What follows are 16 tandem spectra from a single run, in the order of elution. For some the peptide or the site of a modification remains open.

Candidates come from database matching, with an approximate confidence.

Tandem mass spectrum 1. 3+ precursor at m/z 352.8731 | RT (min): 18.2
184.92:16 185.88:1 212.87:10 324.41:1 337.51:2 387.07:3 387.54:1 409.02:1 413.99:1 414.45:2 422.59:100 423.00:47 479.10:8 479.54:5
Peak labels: 184.92 -> a2 | 212.87 -> b2 | 337.51 -> y5^2 | 387.07 -> y6^2 | 422.59 -> y7^2 | 479.10 -> y8^2
Likeliest peptide: VIAVHQPHR, high, 99%
PTMs: none | Monoisotopic mass: 1055.5988 Da | Bonds covered: 4 of 8 | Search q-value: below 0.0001

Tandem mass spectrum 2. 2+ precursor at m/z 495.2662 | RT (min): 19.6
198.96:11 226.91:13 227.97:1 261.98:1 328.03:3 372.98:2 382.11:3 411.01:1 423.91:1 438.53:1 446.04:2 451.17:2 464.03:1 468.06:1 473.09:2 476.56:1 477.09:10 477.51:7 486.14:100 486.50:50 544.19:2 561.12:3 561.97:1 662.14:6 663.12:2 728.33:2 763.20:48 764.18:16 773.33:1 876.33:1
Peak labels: 198.96 -> a2 | 226.91 -> b2 | 328.03 -> b3 | 372.98 -> y7-18^2 | 382.11 -> y7^2 | 486.14 -> precursor-18^2 | 561.12 -> y5 | 561.97 -> y5 13C | 662.14 -> y6 | 663.12 -> y6 13C | 763.20 -> y7 | 764.18 -> y7 13C
Likeliest peptide: LLTTDNGQK, high, 99%
PTMs: none | Monoisotopic mass: 988.5189 Da | Bonds covered: 3 of 8 | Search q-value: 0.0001

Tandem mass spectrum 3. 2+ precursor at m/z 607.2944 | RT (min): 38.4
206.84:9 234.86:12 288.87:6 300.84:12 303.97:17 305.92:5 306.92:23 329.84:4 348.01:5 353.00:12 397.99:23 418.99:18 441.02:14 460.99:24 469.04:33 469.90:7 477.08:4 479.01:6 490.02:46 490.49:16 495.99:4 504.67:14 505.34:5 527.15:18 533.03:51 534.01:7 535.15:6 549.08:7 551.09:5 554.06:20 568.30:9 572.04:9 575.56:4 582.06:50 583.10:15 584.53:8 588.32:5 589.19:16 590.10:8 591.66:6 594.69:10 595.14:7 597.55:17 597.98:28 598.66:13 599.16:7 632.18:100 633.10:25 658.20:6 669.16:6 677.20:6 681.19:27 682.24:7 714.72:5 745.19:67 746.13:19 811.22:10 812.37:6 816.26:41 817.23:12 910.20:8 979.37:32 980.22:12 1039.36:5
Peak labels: 206.84 -> a2 | 234.86 -> b2 | 303.97 -> y2 | 397.99 -> b3 | 418.99 -> y3 | 441.02 -> a4 | 469.04 -> b4 | 469.90 -> b4 13C | 490.02 -> y8^2 | 533.03 -> y4 | 534.01 -> y4 13C | 582.06 -> b5 | 583.10 -> b5 13C | 597.98 -> precursor-18^2 | 632.18 -> y5 | 633.10 -> y5 13C | 681.19 -> b6 | 682.24 -> b6 13C | 745.19 -> y6 | 746.13 -> y6 13C | 816.26 -> y7 | 817.23 -> y7 13C | 910.20 -> b8 | 979.37 -> y8 | 980.22 -> y8 13C | 1039.36 -> b9
Likeliest peptide: YAYAIVNDER, high, 99%
PTMs: none | Monoisotopic mass: 1212.5775 Da | Bonds covered: 8 of 9 | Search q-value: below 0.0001

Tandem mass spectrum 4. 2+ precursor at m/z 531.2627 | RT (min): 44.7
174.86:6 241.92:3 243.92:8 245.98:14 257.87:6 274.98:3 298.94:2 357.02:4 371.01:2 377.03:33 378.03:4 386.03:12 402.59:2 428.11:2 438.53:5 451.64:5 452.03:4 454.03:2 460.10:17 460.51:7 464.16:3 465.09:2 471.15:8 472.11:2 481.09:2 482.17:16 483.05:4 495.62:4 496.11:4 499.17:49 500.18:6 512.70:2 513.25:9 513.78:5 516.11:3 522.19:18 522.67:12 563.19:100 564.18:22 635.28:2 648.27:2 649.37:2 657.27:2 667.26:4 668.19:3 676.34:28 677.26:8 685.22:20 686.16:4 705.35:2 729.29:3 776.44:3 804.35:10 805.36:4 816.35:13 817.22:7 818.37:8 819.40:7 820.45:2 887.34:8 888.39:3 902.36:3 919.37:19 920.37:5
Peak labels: 245.98 -> y2 | 377.03 -> y3 | 378.03 -> y3 13C | 386.03 -> b4 | 402.59 -> y6^2 | 460.10 -> y7^2 | 471.15 -> a5 | 481.09 -> b5-18 | 482.17 -> b5-17 | 483.05 -> b5-17 13C | 495.62 -> y8^2 | 499.17 -> b5 | 500.18 -> b5 13C | 522.19 -> precursor-18^2 | 563.19 -> y4 | 564.18 -> y4 13C | 667.26 -> b6-18 | 676.34 -> y5 | 677.26 -> y5 13C | 685.22 -> b6 | 686.16 -> b6 13C | 804.35 -> y6 | 805.36 -> y6 13C | 816.35 -> b7 | 817.22 -> b7 13C | 887.34 -> b8 | 888.39 -> b8 13C | 902.36 -> y7-17 | 919.37 -> y7 | 920.37 -> y7 13C
Likeliest peptide: AADQIWMAR, high, 99%
PTMs: none | Monoisotopic mass: 1060.5124 Da | Bonds covered: 8 of 8 | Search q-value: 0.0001

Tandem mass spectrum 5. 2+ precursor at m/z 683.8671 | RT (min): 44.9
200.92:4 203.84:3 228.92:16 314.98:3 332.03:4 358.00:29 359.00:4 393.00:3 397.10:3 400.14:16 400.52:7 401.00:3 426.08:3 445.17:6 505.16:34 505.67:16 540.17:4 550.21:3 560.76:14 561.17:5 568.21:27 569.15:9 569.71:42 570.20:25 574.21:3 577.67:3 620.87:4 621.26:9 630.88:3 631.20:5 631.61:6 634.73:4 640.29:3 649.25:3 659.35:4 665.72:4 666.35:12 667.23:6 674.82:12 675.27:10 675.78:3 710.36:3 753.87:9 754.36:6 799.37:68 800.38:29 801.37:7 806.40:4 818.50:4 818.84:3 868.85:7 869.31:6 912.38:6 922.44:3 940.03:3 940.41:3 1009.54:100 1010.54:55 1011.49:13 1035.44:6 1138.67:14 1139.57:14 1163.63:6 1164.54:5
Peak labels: 200.92 -> a2 | 228.92 -> b2 | 332.03 -> y3 | 358.00 -> b3 | 359.00 -> b3 13C | 400.14 -> y7^2 | 445.17 -> y4 | 505.16 -> y9^2 | 540.17 -> a5 | 550.21 -> b5-18 | 560.76 -> y10-18^2 | 568.21 -> b5 | 569.15 -> b5 13C | 569.71 -> y10^2 | 574.21 -> y5 | 674.82 -> precursor-18^2 | 799.37 -> y7 | 800.38 -> y7 13C | 912.38 -> y8 | 922.44 -> b8 | 1009.54 -> y9 | 1010.54 -> y9 13C | 1035.44 -> b9 | 1138.67 -> y10 | 1163.63 -> b10 | 1164.54 -> b10 13C
Likeliest peptide: VEEPLPQELQGK, fairly high, 90%
PTMs: none | Monoisotopic mass: 1365.7140 Da | Bonds covered: 8 of 11 | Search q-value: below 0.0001

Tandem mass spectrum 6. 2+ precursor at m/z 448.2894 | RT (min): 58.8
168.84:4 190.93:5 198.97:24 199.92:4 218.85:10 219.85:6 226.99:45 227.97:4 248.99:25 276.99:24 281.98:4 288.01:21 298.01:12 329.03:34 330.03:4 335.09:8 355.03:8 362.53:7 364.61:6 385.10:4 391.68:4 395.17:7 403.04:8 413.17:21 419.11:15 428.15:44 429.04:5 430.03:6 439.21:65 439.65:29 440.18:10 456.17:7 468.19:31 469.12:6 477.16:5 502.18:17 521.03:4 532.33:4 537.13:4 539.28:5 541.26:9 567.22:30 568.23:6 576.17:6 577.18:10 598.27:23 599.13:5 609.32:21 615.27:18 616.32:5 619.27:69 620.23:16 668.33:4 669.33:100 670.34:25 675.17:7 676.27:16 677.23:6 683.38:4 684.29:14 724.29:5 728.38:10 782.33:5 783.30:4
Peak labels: 198.97 -> a2 | 226.99 -> b2 | 298.01 -> b3 | 329.03 -> y3 | 335.09 -> y7^2 | 355.03 -> b4 | 391.68 -> y8^2 | 428.15 -> y4 | 429.04 -> y4 13C | 439.21 -> precursor-18^2 | 468.19 -> b5 | 469.12 -> b5 13C | 539.28 -> a6 | 541.26 -> y5 | 567.22 -> b6 | 568.23 -> b6 13C | 598.27 -> y6 | 599.13 -> y6 13C | 669.33 -> y7 | 670.34 -> y7 13C | 782.33 -> y8
Likeliest peptide: LLAGLVPGR, high, 99%
PTMs: none | Monoisotopic mass: 894.5651 Da | Bonds covered: 6 of 8 | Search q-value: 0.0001

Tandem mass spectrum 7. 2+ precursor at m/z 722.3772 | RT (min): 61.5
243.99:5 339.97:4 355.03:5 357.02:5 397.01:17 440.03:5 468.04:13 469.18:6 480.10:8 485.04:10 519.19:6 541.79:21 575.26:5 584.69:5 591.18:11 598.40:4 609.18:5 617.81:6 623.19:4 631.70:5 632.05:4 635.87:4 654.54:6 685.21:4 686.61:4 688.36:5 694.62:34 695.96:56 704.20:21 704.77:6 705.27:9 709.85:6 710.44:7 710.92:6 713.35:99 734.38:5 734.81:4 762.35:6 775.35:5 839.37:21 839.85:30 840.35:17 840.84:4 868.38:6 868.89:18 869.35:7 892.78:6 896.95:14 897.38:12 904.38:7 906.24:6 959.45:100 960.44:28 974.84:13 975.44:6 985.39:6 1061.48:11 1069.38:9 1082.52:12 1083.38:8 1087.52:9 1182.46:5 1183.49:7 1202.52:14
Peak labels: 243.99 -> y2 | 357.02 -> b3 | 397.01 -> b4-17 | 468.04 -> b5-17 | 480.10 -> y9^2 | 485.04 -> b5 | 575.26 -> y5 | 688.36 -> y6 | 713.35 -> precursor-18^2 | 775.35 -> y7 | 869.35 -> b9 | 959.45 -> y9 | 960.44 -> y9 13C | 1069.38 -> b11-18 | 1087.52 -> y11 | 1182.46 -> b12-18 | 1183.49 -> b12-17 | 1202.52 -> y12
Likeliest peptide: QLDGAPSSISMLPK, high, 99%
PTMs: none | Monoisotopic mass: 1442.7439 Da | Bonds covered: 7 of 13 | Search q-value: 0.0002

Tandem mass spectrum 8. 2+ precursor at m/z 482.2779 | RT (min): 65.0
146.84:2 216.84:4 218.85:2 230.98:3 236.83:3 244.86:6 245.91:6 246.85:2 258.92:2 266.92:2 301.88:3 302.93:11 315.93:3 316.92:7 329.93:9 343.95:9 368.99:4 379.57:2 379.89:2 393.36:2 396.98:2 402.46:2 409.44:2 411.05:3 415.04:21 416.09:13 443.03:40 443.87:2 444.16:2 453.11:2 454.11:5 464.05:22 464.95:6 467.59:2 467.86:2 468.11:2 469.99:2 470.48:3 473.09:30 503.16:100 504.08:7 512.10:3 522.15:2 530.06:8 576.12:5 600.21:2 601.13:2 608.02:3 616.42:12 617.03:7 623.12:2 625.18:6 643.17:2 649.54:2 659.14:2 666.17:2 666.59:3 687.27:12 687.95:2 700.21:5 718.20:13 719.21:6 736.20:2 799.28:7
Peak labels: 258.92 -> b2-18 | 302.93 -> y3 | 329.93 -> b3-18 | 343.95 -> y7^2 | 416.09 -> y4 | 443.03 -> b4-18 | 443.87 -> b4-18 13C | 473.09 -> precursor-18^2 | 503.16 -> y5 | 504.08 -> y5 13C | 530.06 -> b5-18 | 616.42 -> y6 | 643.17 -> b6-18 | 687.27 -> y7 | 700.21 -> b7-18 | 718.20 -> b7 | 719.21 -> b7 13C | 799.28 -> b8-18
Likeliest peptide: EFALSLGVK, high, 99%
PTMs: none | Monoisotopic mass: 962.5437 Da | Bonds covered: 6 of 8 | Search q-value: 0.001

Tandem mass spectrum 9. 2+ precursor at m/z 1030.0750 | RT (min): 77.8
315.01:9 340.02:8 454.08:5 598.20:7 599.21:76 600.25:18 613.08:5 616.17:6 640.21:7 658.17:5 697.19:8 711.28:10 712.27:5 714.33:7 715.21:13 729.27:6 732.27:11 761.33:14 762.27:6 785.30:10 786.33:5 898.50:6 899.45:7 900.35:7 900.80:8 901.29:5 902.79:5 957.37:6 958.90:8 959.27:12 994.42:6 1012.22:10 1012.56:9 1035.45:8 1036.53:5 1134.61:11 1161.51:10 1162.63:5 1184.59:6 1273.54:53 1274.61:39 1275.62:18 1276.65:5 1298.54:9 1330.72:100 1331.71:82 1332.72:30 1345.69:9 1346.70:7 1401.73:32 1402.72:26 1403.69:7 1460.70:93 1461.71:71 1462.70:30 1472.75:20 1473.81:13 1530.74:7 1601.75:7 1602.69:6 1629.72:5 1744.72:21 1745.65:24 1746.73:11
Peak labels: 599.21 -> y5 | 600.25 -> y5 13C | 640.21 -> b7-18 | 658.17 -> b7 | 711.28 -> b8-18 | 714.33 -> y6 | 729.27 -> b8 | 785.30 -> y7 | 786.33 -> y7 13C | 898.50 -> y8 | 1035.45 -> y9 | 1036.53 -> y9 13C | 1134.61 -> y10 | 1161.51 -> b12 | 1162.63 -> b12 13C | 1330.72 -> y12 | 1331.71 -> y12 13C | 1345.69 -> b14 | 1346.70 -> b14 13C | 1401.73 -> y13 | 1402.72 -> y13 13C | 1460.70 -> b15 | 1461.71 -> b15 13C | 1472.75 -> y14 | 1473.81 -> y14 13C | 1601.75 -> y15 | 1602.69 -> y15 13C
Likeliest peptide: IGSSLEAAPVVHIADPELLK, high, 99%
PTMs: none | Monoisotopic mass: 2058.1361 Da | Bonds covered: 10 of 19 | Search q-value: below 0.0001

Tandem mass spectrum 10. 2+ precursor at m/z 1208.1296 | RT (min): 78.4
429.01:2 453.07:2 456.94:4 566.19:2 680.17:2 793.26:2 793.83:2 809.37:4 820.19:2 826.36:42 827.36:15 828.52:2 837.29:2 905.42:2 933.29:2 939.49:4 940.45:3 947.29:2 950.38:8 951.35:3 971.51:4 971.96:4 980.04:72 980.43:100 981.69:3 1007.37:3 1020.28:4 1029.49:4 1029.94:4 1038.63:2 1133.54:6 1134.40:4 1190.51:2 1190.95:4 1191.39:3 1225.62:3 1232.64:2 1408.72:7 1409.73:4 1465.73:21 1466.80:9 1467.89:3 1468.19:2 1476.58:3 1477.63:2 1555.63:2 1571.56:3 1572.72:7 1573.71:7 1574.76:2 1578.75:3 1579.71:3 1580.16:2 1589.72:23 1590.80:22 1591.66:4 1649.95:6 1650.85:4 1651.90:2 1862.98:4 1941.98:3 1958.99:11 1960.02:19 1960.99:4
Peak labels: 820.19 -> b8-17 | 826.36 -> y7 | 827.36 -> y7 13C | 837.29 -> b8 | 933.29 -> b9-17 | 939.49 -> y8 | 940.45 -> y8 13C | 950.38 -> b9 | 951.35 -> b9 13C | 980.43 -> y19^2 | 1007.37 -> b10 | 1029.49 -> y20^2 | 1038.63 -> y9 | 1191.39 -> b12 | 1408.72 -> y13 | 1409.73 -> y13 13C | 1465.73 -> y14 | 1466.80 -> y14 13C | 1476.58 -> b15 | 1477.63 -> b15 13C | 1572.72 -> b16-17 | 1573.71 -> b16-17 13C | 1578.75 -> y15 | 1579.71 -> y15 13C | 1589.72 -> b16 | 1590.80 -> b16 13C | 1649.95 -> y16 | 1650.85 -> y16 13C | 1941.98 -> y19-17 | 1958.99 -> y19
Likeliest peptide: NENVPPDALGPSGEVIPQNIINK, fairly high, 90%
PTMs: none | Monoisotopic mass: 2414.2442 Da | Bonds covered: 10 of 22 | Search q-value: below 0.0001

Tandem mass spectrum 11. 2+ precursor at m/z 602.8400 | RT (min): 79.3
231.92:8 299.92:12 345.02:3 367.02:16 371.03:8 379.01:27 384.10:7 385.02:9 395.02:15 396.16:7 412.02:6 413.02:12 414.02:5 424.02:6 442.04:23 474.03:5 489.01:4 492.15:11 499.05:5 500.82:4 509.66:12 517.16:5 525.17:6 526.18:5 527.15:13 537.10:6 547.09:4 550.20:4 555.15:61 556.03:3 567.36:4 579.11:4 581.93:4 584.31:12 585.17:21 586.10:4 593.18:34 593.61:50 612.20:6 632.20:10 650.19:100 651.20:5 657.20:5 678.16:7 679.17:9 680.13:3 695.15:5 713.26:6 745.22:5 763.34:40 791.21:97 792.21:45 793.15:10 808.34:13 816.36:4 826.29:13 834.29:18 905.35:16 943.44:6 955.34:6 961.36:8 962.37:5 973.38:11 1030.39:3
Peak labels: 231.92 -> y2 | 299.92 -> b3 | 371.03 -> b4 | 379.01 -> y3 | 424.02 -> b5-18 | 442.04 -> b5 | 474.03 -> y4-18 | 492.15 -> y4 | 509.66 -> y10^2 | 527.15 -> a6 | 537.10 -> b6-18 | 555.15 -> b6 | 556.03 -> b6 13C | 593.18 -> y5 | 593.61 -> precursor-18^2 | 612.20 -> b7 | 632.20 -> y6-18 | 650.19 -> y6 | 651.20 -> y6 13C | 695.15 -> b8-18 | 713.26 -> b8 | 745.22 -> y7-18 | 763.34 -> y7 | 808.34 -> b9-18 | 816.36 -> y8-18 | 826.29 -> b9 | 834.29 -> y8 | 905.35 -> y9 | 955.34 -> b10-18 | 973.38 -> b10 | 1030.39 -> b11
Likeliest peptide: GEIAAIGTIFGR, high, 99%
PTMs: none | Monoisotopic mass: 1203.6612 Da | Bonds covered: 10 of 11 | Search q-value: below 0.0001

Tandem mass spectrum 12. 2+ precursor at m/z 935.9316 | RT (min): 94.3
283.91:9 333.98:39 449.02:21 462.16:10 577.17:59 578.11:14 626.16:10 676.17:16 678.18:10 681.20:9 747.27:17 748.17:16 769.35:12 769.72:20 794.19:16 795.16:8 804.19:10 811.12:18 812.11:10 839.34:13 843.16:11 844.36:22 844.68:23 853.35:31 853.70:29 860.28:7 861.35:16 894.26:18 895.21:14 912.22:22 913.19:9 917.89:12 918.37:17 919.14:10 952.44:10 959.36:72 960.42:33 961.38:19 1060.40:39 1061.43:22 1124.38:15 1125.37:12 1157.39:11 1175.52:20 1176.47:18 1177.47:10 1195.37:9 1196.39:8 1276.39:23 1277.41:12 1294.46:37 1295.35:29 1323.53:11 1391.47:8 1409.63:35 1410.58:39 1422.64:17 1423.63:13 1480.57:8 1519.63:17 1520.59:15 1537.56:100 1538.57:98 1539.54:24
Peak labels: 333.98 -> y3 or b2 | 449.02 -> y4 | 462.16 -> b4 | 577.17 -> y5 | 578.11 -> y5 13C | 676.17 -> y6 | 678.18 -> b6-18 | 747.27 -> y7 | 769.35 -> y15^2 or b14^2 | 811.12 -> b7 | 812.11 -> b7 13C | 853.35 -> b16^2 | 894.26 -> b8-18 | 912.22 -> b8 | 913.19 -> b8 13C | 959.36 -> y9 | 960.42 -> y9 13C | 1060.40 -> y10 | 1061.43 -> y10 13C | 1124.38 -> b10 | 1125.37 -> b10 13C | 1157.39 -> y11-18 | 1175.52 -> y11 | 1176.47 -> y11 13C | 1195.37 -> b11 | 1196.39 -> b11 13C | 1276.39 -> b12-18 | 1277.41 -> b12-18 13C | 1294.46 -> b12 | 1295.35 -> b12 13C | 1409.63 -> y13 | 1422.64 -> b13 | 1423.63 -> b13 13C | 1480.57 -> y14 | 1519.63 -> b14-18 or y15-18 | 1537.56 -> y15 | 1538.57 -> y15 13C
Likeliest peptide: WFGASFDTPDAVKDPAF, high, 99%
PTMs: none | Monoisotopic mass: 1869.8574 Da | Bonds covered: 11 of 16 | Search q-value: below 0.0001

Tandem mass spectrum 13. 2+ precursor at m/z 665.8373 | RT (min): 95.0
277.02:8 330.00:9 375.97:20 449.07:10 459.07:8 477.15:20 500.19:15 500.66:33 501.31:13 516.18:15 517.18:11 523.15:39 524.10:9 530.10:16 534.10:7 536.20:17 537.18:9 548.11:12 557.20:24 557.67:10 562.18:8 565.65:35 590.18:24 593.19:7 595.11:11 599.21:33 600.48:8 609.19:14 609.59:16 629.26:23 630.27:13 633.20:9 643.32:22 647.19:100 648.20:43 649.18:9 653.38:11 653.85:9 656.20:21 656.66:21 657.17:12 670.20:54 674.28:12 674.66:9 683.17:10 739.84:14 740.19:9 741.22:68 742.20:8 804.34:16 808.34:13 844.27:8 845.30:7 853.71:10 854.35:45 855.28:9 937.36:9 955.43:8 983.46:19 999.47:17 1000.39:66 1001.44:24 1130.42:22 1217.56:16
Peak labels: 330.00 -> b3-18 | 375.97 -> y3 | 449.07 -> a4 | 459.07 -> b4-18 | 477.15 -> b4 | 523.15 -> y4 | 524.10 -> y4 13C | 562.18 -> a5 | 565.65 -> y9^2 | 590.18 -> b5 | 600.48 -> y10-18^2 | 609.19 -> y10^2 | 643.32 -> b6-18 | 656.66 -> precursor-18^2 | 670.20 -> y5 | 741.22 -> y6 | 742.20 -> y6 13C | 808.34 -> b7 | 854.35 -> y7 | 855.28 -> y7 13C | 937.36 -> b8-18 | 955.43 -> b8 | 983.46 -> y8 | 1130.42 -> y9 | 1217.56 -> y10
Likeliest peptide: ISFELAFFNDK, high, 99%
PTMs: none | Monoisotopic mass: 1329.6605 Da | Bonds covered: 8 of 10 | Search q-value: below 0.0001

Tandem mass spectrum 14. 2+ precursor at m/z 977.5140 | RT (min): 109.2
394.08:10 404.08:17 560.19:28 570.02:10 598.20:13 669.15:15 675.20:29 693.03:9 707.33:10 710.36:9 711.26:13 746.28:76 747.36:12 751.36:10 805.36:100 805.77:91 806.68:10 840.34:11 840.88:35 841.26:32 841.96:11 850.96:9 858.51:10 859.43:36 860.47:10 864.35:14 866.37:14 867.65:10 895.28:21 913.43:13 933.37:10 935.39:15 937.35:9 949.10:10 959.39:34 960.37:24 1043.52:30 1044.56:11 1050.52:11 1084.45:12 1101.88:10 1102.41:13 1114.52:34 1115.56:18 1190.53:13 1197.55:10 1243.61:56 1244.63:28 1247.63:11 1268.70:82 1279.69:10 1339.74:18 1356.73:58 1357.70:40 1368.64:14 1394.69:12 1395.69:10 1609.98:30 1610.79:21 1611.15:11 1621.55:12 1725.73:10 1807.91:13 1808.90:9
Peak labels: 404.08 -> y4 | 560.19 -> y6 | 598.20 -> b6 | 675.20 -> y7 | 711.26 -> b7 | 746.28 -> y8 | 747.36 -> y8 13C | 805.36 -> y17^2 | 840.34 -> b8 | 840.88 -> y18^2 | 859.43 -> y9 | 860.47 -> y9 13C | 1043.52 -> y11 | 1044.56 -> y11 13C | 1114.52 -> y12 | 1115.56 -> y12 13C | 1190.53 -> b12-18 | 1243.61 -> y13 | 1244.63 -> y13 13C | 1279.69 -> b13 | 1356.73 -> y14 | 1357.70 -> y14 13C | 1394.69 -> b14 | 1395.69 -> b14 13C | 1609.98 -> y17 | 1610.79 -> y17 13C | 1807.91 -> b19 | 1808.90 -> b19 13C
Likeliest peptide: WSAPGVIEAALLADGVAADK, high, 99%
PTMs: none | Monoisotopic mass: 1953.0207 Da | Bonds covered: 12 of 19 | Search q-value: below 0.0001

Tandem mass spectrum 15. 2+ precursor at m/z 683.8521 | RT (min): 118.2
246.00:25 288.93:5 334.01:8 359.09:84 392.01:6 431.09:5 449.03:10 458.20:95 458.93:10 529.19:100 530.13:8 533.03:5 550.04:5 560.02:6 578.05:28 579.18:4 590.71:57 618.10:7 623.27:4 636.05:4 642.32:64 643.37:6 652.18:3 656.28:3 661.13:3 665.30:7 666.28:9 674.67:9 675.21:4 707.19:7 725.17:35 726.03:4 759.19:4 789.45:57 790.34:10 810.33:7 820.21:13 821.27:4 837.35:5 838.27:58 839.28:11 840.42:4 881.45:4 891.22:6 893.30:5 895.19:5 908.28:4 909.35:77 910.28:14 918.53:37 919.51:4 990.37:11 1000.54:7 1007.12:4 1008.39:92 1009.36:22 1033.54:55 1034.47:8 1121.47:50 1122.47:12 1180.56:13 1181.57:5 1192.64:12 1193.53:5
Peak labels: 246.00 -> y2 | 334.01 -> b3 | 431.09 -> b4-18 | 449.03 -> b4 | 458.20 -> y4 | 529.19 -> y5 | 530.13 -> y5 13C | 550.04 -> a5 | 560.02 -> b5-18 | 578.05 -> b5 | 579.18 -> b5 13C | 590.71 -> y10^2 | 642.32 -> y6 | 643.37 -> y6 13C | 674.67 -> precursor-18^2 | 707.19 -> b6-18 | 725.17 -> b6 | 726.03 -> b6 13C | 789.45 -> y7 | 790.34 -> y7 13C | 810.33 -> a7 | 820.21 -> b7-18 | 838.27 -> b7 | 839.28 -> b7 13C | 891.22 -> b8-18 | 909.35 -> b8 | 910.28 -> b8 13C | 918.53 -> y8 | 919.51 -> y8 13C | 1033.54 -> y9 | 1034.47 -> y9 13C | 1121.47 -> b10 | 1122.47 -> b10 13C | 1180.56 -> y10 | 1181.57 -> y10 13C | 1192.64 -> b11 | 1193.53 -> b11 13C
Likeliest peptide: DAFDEFLAIVAR, low, 60% or DAFDEFLAVIAR, low, 40%

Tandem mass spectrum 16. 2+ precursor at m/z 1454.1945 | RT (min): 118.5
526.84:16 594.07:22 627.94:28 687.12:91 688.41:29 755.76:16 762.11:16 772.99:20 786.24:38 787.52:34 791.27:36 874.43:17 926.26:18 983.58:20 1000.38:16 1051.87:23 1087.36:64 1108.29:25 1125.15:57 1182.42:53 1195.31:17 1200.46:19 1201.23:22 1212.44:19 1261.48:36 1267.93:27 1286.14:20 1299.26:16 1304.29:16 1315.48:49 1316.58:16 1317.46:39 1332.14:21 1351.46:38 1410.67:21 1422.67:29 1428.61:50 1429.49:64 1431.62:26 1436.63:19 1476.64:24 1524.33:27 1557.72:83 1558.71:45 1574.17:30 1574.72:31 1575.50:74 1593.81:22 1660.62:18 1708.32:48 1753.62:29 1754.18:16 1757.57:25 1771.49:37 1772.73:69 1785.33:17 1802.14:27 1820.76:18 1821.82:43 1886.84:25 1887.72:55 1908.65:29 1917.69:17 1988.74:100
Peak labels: 687.12 -> y7 | 786.24 -> y8 | 1000.38 -> y10 | 1087.36 -> y11 | 1108.29 -> a11 | 1182.42 -> y12-18 | 1200.46 -> y12 | 1315.48 -> y13 | 1316.58 -> y13 13C | 1410.67 -> y14-18 | 1428.61 -> y14 | 1557.72 -> y15 | 1558.71 -> y15 13C | 1820.76 -> b17 | 1886.84 -> y18
Likeliest peptide: DGDGSELVFTDTLELDLSDVVPSMAGPK, fairly high, 90%
PTMs: none | Monoisotopic mass: 2906.3743 Da | Bonds covered: 9 of 27 | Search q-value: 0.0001

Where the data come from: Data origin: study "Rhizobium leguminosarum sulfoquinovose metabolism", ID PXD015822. Sample species: Rhizobium cf. leguminosarum. The study examines how Rhizobium leguminosarum metabolises sulfoquinovose by comparing whole-cell proteomes of cultures grown with and without sulfoquinovose. Five biological replicates per growth condition were analysed by label-free quantification. Conditions of this sample: material: whole cell lysate; treatment: sulfoquinovose. The enzyme used for digestion was trypsin. The spectra come from LTQ Orbitrap Elite, and fragmentation was by CID. The fragment scans are low resolution (about ±0.5 m/z).